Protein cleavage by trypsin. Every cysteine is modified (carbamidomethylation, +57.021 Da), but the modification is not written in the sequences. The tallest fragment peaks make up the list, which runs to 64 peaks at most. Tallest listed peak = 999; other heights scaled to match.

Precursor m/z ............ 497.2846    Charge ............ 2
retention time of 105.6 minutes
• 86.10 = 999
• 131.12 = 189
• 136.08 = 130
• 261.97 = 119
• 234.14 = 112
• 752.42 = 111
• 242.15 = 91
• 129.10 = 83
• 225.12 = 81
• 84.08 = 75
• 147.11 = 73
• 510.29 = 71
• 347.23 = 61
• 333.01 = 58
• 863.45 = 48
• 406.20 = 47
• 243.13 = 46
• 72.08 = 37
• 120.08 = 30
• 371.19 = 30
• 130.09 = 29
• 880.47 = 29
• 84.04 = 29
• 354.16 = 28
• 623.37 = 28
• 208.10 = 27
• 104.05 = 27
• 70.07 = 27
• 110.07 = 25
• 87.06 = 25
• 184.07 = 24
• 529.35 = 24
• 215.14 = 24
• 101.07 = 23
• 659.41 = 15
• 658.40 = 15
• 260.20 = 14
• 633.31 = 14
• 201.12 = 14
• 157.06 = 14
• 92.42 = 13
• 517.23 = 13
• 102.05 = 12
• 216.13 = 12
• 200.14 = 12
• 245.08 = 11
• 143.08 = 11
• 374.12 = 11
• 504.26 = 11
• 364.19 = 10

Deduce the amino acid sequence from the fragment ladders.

Precursor at m/z 497.2846 and 2+, hence neutral mass 992.555 Da.

In the y series, reading runs from the C-terminus and begins at water plus a proton (19.018):
y1 147.11: +128.09 = K
y2 234.14: +87.03 = S
y3 347.23: +113.09 = L/I
y4 510.29: +163.06 = Y
y5 623.37: +113.08 = L/I
y6 752.42: +129.05 = E
y7 880.47: +128.05 = Q
Delta mass, final y ion to intact peptide (MH+): 113.09 = L/I

Beginning at a proton (1.007), read the b ions from the N-terminus:
b2 242.15: +241.14 = possibly L/I + Q (order not shown)
b3 371.19: +129.04 = E

The match is LQEIYLSK (calculated mass 992.554 Da). Caveat: nothing in these steps tells L from I.

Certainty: 99%
Peak assignments:
immonium E-H2O: 84.04
immonium K-NH3: 84.08
immonium L/I: 86.10
immonium Q: 101.07
immonium E: 102.05
y1-H2O: 129.10
y1-NH3: 130.09
immonium Y: 136.08
y1: 147.11
int. LS: 201.12
int. EI-CO: 215.14
y2-H2O: 216.13
b2-NH3: 225.12
y2: 234.14
b2: 242.15
int. EI: 243.13
y3: 347.23
b3-NH3: 354.16
b3: 371.19
int. EIY: 406.20
y4: 510.29
y5: 623.37
y6: 752.42
y7-NH3: 863.45
y7: 880.47